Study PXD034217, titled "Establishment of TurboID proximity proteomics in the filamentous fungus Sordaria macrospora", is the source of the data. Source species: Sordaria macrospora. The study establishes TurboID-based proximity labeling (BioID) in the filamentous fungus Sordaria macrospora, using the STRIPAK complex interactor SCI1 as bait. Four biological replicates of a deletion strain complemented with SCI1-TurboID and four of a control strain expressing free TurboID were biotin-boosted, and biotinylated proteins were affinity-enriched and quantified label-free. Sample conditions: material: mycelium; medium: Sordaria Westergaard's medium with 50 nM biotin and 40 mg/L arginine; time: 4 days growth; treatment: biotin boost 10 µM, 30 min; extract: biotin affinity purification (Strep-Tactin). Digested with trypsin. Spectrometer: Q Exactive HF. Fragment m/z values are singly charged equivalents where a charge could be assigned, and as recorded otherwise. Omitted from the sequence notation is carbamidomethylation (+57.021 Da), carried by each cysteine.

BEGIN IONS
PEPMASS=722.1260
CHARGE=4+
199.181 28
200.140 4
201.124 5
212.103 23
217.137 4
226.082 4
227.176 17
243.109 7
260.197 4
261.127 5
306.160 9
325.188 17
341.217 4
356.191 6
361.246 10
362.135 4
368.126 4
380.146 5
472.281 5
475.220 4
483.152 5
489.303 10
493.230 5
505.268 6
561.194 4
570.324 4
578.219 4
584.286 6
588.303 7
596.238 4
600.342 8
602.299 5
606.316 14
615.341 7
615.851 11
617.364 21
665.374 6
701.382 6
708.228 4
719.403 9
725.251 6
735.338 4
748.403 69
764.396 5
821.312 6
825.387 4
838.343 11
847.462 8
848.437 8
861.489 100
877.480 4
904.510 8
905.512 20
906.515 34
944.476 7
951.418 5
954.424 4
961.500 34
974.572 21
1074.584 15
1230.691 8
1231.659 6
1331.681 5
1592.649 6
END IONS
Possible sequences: {"LLYDTLQNILM[+15.9949]GYDNQIIMQQTLK": 0.99}
PTMs: oxidation on M11 | Molecular formula: C128H209N31O40S2 | Theoretical neutral mass: 2884.4715 Da | Backbone bonds with an ion: 14 of 23 | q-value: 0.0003 | Source protein: Biotin carboxylase (SMACR_09567, A0A8S8ZG96) | Position in protein: 796-819 | Protein's organism: Sordaria macrospora
Identified fragments:
199.181 → a2
227.176 → b2
243.109 → internal-QN
260.197 → y2
261.127 → internal-LM[+15.9949]
341.217 → internal-NIL
356.191 → internal-LQN
361.246 → y3
362.135 → internal-YDT-H2O
368.126 → internal-M[+15.9949]GY
380.146 → internal-YDT
472.281 → y4-NH3
483.152 → internal-M[+15.9949]GYD
489.303 → y4
493.230 → internal-LYDT
505.268 → b4
588.303 → b5-H2O
600.342 → y5-NH3
606.316 → b5
617.364 → y5
701.382 → b6-H2O
719.403 → b6
748.403 → y6
847.462 → b7
861.489 → y7
944.476 → b8-NH3
961.500 → b8
974.572 → y8
1074.584 → b9